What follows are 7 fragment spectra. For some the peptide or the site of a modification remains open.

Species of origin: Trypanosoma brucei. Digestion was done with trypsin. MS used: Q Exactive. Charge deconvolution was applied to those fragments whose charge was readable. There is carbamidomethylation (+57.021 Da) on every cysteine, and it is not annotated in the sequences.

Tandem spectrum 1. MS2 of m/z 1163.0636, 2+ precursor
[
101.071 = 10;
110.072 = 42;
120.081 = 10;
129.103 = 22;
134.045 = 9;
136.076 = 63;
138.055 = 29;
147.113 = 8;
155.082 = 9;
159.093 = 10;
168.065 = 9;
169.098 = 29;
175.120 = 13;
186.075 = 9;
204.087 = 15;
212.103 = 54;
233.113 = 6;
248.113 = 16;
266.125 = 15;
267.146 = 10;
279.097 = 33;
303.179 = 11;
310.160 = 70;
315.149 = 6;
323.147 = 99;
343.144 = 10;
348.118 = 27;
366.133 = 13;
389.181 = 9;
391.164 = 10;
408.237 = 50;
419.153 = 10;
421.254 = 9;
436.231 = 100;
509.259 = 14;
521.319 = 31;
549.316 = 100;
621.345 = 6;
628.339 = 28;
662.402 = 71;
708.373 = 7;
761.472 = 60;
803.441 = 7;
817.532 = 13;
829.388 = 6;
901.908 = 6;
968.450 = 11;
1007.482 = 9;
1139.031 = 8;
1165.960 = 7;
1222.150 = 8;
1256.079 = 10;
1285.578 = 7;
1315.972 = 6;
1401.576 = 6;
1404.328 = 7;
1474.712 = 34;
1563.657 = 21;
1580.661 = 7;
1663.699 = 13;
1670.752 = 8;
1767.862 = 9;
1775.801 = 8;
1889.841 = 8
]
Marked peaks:
147.113  y1 +K
621.345  y5
708.373  y6 +S
968.450  y8 +ME
1285.578  y11 +TTD
1563.657  y13 +YD
1775.801  y15 +IV
266.125  b3 +GAH
323.147  b4 +G
436.231  b5 +I
549.316  b6 +I
662.402  b7 +I
761.472  b8 +V
129.103  y1-18
248.113  b3-18
101.071  a2
408.237  a5
521.319  a6
279.097  YD internal
421.254  HGII internal
110.072  Imm-H
120.081  Imm-F
136.076  Imm-Y
Best candidate: GAHGIIIVYDTTDMESFNNVK at M+1
Conf.: 0.99
Neutral mass: 2324.113 Da (M+1 peak)

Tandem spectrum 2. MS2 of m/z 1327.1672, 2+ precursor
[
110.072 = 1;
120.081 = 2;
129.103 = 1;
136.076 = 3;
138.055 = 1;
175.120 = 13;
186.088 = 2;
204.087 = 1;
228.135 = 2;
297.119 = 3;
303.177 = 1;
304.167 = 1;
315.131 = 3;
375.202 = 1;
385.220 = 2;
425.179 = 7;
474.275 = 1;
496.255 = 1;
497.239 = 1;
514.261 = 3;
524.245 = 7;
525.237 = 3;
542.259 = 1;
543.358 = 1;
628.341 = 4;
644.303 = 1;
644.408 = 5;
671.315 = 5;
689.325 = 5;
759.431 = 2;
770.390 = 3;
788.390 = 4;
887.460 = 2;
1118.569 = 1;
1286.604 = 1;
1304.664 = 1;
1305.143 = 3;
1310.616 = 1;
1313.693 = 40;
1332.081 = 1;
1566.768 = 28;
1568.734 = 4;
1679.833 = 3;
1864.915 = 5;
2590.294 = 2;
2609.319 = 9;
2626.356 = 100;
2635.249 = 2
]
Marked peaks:
175.120  y1 +R
543.358  y5
644.408  y6 +T
759.431  y7 +D
1118.569  y10 +TEE
1566.768  y14
1679.833  y15 +L
1864.915  y17 +GQ
315.131  b3 +EGQ
542.259  b6 +AGV
689.325  b7 +F
788.390  b8 +V
297.119  b3-18
425.179  b5-18
524.245  b6-18
525.237  b6-17
671.315  b7-18
770.390  b8-18
514.261  a6
228.135  AGV internal
304.167  GVF internal
375.202  AGVF internal
120.081  Imm-F
136.076  Imm-Y
Best candidate: EGQAGVFVGQLPSTYTEEDTAALLR at M+1
Conf.: 0.90
Neutral mass: 2652.320 Da (M+1 peak)

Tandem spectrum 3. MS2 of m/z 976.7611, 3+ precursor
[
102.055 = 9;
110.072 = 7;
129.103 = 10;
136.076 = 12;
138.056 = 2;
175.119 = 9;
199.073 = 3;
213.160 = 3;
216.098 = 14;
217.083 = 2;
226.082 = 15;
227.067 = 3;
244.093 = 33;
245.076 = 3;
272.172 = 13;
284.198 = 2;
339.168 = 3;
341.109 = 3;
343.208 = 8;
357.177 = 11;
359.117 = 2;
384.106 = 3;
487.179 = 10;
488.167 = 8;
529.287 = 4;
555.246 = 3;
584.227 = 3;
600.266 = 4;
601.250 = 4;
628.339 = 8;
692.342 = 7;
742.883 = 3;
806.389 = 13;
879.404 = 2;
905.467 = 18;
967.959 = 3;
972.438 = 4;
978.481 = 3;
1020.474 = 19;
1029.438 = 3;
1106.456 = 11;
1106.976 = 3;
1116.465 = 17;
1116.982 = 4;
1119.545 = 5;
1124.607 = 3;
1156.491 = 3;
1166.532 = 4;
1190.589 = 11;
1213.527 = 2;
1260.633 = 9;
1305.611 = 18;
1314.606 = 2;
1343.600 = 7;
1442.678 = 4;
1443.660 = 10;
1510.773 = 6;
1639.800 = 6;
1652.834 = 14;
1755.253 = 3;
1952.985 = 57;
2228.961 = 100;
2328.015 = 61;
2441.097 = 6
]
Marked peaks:
175.119  y1 +R
272.172  y2 +P
343.208  y3 +A
529.287  y4 +W
692.342  y5 +Y
806.389  y6 +N
905.467  y7 +V
1020.474  y8 +D
1119.545  y9 +V
1190.589  y10 +A
1305.611  y11 +D
1442.678  y12 +H
2228.961  y20
2328.015  y21 +V
2441.097  y22 +L
244.093  b2 +NE
359.117  b3 +N(+0.98)
488.167  b4 +E
601.250  b5 +L
1106.456  y20-17^2
226.082  b2-18
227.067  b2-17
341.109  b3-18
584.227  b5-17
216.098  a2
213.160  LV internal
217.083  EN(+0.98)-28 internal
245.076  EN(+0.98) internal
102.055  Imm-E
110.072  Imm-H
136.076  Imm-Y
Best candidate: NEN(+0.98)ELVGDNADNEAHDAVDVNYWAPR
Conf.: 0.85
Could also be: NENELVGDNADN(+0.98)EAHDAVDVNYWAPR 0.05
Localization is not certain.
Neutral mass: 2927.261 Da

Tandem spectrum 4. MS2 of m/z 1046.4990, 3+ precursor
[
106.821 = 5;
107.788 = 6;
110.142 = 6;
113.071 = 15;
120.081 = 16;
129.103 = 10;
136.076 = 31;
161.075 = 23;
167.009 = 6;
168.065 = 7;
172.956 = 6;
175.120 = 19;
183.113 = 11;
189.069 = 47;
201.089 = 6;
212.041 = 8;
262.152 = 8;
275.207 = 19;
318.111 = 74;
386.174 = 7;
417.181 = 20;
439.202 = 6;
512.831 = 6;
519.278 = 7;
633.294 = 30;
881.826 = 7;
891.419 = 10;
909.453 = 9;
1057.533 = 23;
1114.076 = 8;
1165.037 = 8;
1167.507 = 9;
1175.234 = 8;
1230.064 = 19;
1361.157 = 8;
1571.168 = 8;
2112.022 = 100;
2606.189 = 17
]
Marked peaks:
275.207  y2 +KK
519.278  y4 +ED
909.453  y7 +KDF
2112.022  y17
1230.064  y20^2 +MTD
2606.189  y21 +F
189.069  b2 +GM
318.111  b3 +E
417.181  b4 +V
129.103  y1-18
891.419  b8-18
161.075  a2
120.081  Imm-F
136.076  Imm-Y
Best candidate: GMEVLFMTDPIDEYVMQQVKDFEDKK at M+2
Conf.: 0.90
Neutral mass: 3136.475 Da (M+2 peak)

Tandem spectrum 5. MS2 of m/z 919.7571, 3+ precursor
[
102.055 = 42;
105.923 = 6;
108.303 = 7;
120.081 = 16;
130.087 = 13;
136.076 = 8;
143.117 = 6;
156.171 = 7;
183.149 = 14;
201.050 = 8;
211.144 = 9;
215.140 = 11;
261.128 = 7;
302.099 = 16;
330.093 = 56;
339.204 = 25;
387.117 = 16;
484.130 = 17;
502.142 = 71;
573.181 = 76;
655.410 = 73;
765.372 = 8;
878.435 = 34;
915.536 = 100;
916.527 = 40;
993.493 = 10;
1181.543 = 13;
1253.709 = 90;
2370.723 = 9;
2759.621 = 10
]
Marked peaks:
655.410  y6
915.536  y8 +PY
1253.709  y11 +PLQ
201.050  b2 +(+27.99)-GD
330.093  b3 +E
387.117  b4 +G
502.142  b5 +D
573.181  b6 +A
130.087  y1-17
484.130  b5-18
302.099  a3
183.149  IP-28 internal
211.144  IP internal
339.204  PLQ internal
102.055  Imm-E
136.076  Imm-Y
Best candidate: (+27.99)-GDEGDAIDDGEECIPLQPYPLLNAK
Conf.: 0.40
Neutral mass: 2756.249 Da

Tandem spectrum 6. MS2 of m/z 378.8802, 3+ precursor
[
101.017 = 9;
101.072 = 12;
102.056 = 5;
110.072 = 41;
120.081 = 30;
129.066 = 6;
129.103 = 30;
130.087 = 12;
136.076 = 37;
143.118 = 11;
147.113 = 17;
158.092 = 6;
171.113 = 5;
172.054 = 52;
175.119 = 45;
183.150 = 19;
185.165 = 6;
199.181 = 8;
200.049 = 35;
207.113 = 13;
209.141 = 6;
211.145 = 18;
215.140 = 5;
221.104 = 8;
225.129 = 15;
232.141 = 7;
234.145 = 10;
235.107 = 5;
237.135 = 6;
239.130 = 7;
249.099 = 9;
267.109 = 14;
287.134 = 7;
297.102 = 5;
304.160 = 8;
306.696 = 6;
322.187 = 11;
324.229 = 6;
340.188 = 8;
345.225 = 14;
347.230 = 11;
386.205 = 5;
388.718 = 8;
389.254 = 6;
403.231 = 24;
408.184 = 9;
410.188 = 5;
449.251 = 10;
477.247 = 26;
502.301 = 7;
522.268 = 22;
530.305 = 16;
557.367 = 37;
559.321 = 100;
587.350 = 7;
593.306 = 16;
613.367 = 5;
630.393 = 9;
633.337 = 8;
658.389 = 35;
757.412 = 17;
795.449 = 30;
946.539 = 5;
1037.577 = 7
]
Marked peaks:
175.119  y1 +R
304.160  y2 +E
403.231  y3 +V
502.301  y4 +V
559.321  y5 +G
658.389  y6 +V
795.449  y7 +H
1037.577  y9 +LE
211.145  b2 +PL
340.188  b3 +E
477.247  b4 +H
239.130  b4^2
633.337  b6 +VG
158.092  y1-17
287.134  y2-17
386.205  y3-17
183.150  a2
449.251  a4
102.056  Imm-E
110.072  Imm-H
Best candidate: PLEHVGVVER
Conf.: 0.99
Neutral mass: 1133.619 Da | Specificity: one end was not made by the enzyme

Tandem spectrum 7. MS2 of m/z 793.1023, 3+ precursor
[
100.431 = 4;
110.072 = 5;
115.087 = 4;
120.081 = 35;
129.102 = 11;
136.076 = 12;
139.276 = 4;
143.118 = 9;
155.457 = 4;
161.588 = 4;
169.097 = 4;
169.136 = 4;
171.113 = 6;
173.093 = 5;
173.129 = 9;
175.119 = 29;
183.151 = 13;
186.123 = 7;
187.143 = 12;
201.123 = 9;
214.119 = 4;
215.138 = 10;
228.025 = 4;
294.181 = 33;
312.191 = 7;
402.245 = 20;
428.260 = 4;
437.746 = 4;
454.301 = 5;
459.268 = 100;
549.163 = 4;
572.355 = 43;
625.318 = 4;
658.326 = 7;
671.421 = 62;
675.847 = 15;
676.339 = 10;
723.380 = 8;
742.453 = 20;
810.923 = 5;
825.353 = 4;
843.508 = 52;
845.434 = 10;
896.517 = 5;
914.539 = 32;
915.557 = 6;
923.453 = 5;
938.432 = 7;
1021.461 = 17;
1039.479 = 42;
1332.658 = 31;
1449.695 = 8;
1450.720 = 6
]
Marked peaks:
175.119  y1 +R
402.245  y4 +GAV
459.268  y5 +G
572.355  y6 +L
671.421  y7 +V
742.453  y8 +A
843.508  y9 +T
914.539  y10 +A
825.353  b7
938.432  b8 +I
1039.479  b9 +T
625.318  b11^2 +PI
675.847  b12^2 +T
896.517  y10-18
1021.461  b9-18
1332.658  b12-18
723.380  b13-18^2
143.118  AV-28 internal
171.113  AV internal
173.093  AT internal
187.143  IT-28 internal
215.138  IT internal
294.181  ITP-18 internal
312.191  ITP internal
110.072  Imm-H
Best candidate: EGCD(+14.02)IHVITPITLATAVLGGAVR
Conf.: 0.45
Could also be: E(+14.02)GCDIHVITPITLATAVLGGAVR 0.40
Localization is not certain.
Neutral mass: 2376.285 Da